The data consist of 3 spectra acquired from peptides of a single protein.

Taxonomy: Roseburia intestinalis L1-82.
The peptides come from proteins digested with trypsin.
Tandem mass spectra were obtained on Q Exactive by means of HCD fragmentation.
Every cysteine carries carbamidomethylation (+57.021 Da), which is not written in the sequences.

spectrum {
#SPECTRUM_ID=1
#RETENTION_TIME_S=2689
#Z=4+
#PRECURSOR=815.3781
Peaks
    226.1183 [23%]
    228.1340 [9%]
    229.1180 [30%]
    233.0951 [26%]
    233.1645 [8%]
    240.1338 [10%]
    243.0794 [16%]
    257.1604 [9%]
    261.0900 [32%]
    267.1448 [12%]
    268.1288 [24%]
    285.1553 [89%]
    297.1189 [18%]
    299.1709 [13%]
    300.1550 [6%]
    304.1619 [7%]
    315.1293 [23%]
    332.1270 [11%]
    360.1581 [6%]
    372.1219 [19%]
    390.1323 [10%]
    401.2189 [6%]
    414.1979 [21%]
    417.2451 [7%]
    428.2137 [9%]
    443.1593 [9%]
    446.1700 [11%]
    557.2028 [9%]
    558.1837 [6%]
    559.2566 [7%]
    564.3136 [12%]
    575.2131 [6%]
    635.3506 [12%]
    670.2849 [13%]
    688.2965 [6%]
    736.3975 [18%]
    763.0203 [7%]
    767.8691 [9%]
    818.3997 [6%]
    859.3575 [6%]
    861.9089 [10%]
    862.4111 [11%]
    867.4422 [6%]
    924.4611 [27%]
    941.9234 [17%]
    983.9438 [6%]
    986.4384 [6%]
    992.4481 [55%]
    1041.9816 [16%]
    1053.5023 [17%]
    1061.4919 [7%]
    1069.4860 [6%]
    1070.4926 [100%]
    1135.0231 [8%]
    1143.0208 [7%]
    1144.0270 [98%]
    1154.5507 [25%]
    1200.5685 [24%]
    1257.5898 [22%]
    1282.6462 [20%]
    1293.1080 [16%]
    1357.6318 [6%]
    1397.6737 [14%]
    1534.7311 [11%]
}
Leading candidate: NAVEMEANLFGVTCSTHDKTEGMTAFLER - 0.99
Matched peaks: y2 +ER 304.1619, y3 +L 417.2451, y4 +F 564.3136, y5 +A 635.3506, y6 +T 736.3975, y7 +M 867.4422, y8 +G 924.4611, y9 +E 1053.5023, y10 +T 1154.5507, y11 +K 1282.6462, y12 +D 1397.6737, y13 +H 1534.7311, y13++ 767.8691, y14++ +T 818.3997, y15++ +S 861.9089, y16++ +C 941.9234, y17++ +T 992.4481, y18++ +V 1041.9816, y19++ +G 1070.4926, y20++ +F 1144.0270, y20+++ 763.0203, y21++ +L 1200.5685, y22++ +N 1257.5898, y23++ +A 1293.1080, y23+++ 862.4111, y24++ +E 1357.6318, b3 +NAV 285.1553, b4 +E 414.1979, b8 859.3575, y17-NH3++ 983.9438, y19-H2O++ 1061.4919, y20-H2O++ 1135.0231, b3-H2O 267.1448, b3-NH3 268.1288, a3 257.1604, int NL 228.1340, int VE 229.1180, int MT 233.0951, int EM-H2O 243.0794, int EM 261.0900, int EAN-H2O 297.1189, int ANL 299.1709, int AVE 300.1550, int EAN 315.1293, int MEA 332.1270, int VEM 360.1581, int EME-H2O 372.1219, int EME 390.1323, int EANL 428.2137, int MEAN 446.1700

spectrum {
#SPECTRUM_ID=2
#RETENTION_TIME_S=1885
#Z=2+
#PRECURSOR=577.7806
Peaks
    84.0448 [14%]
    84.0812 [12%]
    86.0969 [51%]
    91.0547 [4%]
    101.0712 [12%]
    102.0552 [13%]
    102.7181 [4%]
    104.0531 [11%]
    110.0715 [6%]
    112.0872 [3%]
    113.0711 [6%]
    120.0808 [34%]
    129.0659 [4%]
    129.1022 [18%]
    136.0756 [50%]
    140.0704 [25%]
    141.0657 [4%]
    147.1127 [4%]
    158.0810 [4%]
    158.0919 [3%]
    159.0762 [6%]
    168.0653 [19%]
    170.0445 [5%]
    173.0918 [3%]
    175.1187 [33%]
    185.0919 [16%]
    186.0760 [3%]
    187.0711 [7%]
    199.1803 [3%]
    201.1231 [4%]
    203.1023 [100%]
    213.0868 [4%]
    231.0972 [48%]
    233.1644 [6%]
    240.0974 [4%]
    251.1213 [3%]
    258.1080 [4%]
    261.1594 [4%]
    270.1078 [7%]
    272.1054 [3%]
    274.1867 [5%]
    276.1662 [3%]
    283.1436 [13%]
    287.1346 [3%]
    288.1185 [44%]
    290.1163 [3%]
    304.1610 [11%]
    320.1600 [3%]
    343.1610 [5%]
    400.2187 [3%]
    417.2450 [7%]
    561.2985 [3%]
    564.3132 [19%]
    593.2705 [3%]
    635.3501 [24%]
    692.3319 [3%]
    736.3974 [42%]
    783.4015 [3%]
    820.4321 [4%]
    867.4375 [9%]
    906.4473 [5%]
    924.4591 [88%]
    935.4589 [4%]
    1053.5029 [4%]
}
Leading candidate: TEGMTAFLER - 0.99
Matched peaks: y1 +R 175.1187, y2 +E 304.1610, y3 +L 417.2450, y4 +F 564.3132, y5 +A 635.3501, y6 +T 736.3974, y7 +M 867.4375, y8 +G 924.4591, y9 +E 1053.5029, b2 +TE 231.0972, b3 +G 288.1185, y1-NH3 158.0919, y2-NH3 287.1346, y3-NH3 400.2187, y8-H2O 906.4473, b2-H2O 213.0868, b3-H2O 270.1078, a2 203.1023, int EG-CO 159.0762, int TA 173.0918, int EG 187.0711, int FL-CO 233.1644, int FL 261.1594, int GMT-H2O 272.1054, int GMT 290.1163, int TAF 320.1600, immonium E-H2O 84.0448, immonium L/I 86.0969, immonium E 102.0552, immonium M 104.0531, immonium R-NH3 112.0872, immonium F 120.0808

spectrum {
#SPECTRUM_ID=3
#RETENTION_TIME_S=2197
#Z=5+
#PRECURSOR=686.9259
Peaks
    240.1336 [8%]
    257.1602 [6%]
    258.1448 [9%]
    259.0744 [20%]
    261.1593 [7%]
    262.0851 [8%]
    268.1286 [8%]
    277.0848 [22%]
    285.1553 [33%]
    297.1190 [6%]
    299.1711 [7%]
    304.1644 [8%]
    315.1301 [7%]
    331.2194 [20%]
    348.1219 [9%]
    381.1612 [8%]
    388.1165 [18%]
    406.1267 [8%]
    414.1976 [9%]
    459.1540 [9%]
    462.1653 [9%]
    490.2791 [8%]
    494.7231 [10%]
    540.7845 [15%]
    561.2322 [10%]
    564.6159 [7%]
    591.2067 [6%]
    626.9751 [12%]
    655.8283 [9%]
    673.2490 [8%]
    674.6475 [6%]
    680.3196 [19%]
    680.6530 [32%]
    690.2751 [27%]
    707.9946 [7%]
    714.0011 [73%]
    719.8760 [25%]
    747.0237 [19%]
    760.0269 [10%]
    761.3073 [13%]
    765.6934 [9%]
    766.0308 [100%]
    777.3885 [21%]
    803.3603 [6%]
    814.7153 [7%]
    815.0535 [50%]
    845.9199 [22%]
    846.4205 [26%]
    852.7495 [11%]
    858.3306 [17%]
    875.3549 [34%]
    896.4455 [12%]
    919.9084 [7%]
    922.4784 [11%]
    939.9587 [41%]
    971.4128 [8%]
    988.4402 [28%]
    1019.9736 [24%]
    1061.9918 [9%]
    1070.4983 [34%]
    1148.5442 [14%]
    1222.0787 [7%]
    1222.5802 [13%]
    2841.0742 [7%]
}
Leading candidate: NAVEM(+15.99)EANLFGVTCSTHDKTEGMTAFLERR - 0.99
Matched peaks: y2 +RR 331.2194, y9++ 540.7845, y11++ +TE 655.8283, y12++ +K 719.8760, y13++ +D 777.3885, y14++ +H 845.9199, y15++ +T 896.4455, y16++ +S 939.9587, y16+++ 626.9751, y17++ +C 1019.9736, y17+++ 680.3196, y18++ +T 1070.4983, y18+++ 714.0011, y19+++ +V 747.0237, y20++ +G 1148.5442, y20+++ 766.0308, y21++ +F 1222.0787, y21+++ 815.0535, y22+++ +L 852.7495, b3 +NAV 285.1553, b4 +E 414.1976, b5 +M(+15.99) 561.2322, b6 +E 690.2751, b7 +A 761.3073, b8 +N 875.3549, b9 +L 988.4402, b22+++ 803.3603, y18-NH3++ 1061.9918, b3-NH3 268.1286, b6-NH3 673.2490, b8-NH3 858.3306, b9-NH3 971.4128, a3 257.1602, int GVT-H2O 240.1336, int GVT 258.1448, int EM(+15.99)-H2O 259.0744, int LF 261.1593, int TC 262.0851, int EM(+15.99) 277.0848, int EAN-H2O 297.1190, int ANL 299.1711, int FGV 304.1644, int EAN 315.1301, int M(+15.99)EA 348.1219, int EM(+15.99)E-H2O 388.1165, int EM(+15.99)E 406.1267, int M(+15.99)EAN 462.1653, y17+++ iso1 680.6530, y14++ iso1 846.4205, y21++ iso1 1222.5802

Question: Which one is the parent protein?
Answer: short-chain-enoyl-CoA hydratase (crt, C7G753).

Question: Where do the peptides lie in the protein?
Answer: NAVEMEANLFGVTCSTHDKTEGMTAFLER (231-259), NAVEMEANLFGVTCSTHDKTEGMTAFLERR (231-260), TEGMTAFLER (250-259).

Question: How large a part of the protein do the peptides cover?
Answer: Together they cover 30 out of 267 residues (11%).